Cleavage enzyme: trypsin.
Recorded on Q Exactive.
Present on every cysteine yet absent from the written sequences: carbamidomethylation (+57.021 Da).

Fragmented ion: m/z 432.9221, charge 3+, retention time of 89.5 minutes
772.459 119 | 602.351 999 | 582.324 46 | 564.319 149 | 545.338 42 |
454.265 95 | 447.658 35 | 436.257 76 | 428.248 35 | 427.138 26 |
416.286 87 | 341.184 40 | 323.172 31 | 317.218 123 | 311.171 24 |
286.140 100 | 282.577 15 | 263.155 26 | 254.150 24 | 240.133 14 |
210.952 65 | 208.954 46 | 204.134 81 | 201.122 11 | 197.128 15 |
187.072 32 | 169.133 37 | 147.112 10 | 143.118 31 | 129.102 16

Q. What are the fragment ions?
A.
- y1-H2O, 129.102
- y1, 147.112
- a2, 169.133
- GE internal, 187.072
- b2, 197.128
- SL internal, 201.122
- y2, 204.134
- b3, 254.150
- GEV internal, 286.140
- y3, 317.218
- b4-H2O, 323.172
- b4, 341.184
- y4, 416.286
- b5-H2O, 436.257
- b5, 454.265
- b7-H2O, 564.319
- b7, 582.324
- y6, 602.351
- y8, 772.459

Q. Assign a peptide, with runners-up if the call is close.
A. PVGSLAGIGEVLGK
Estimated confidence: confident, 99%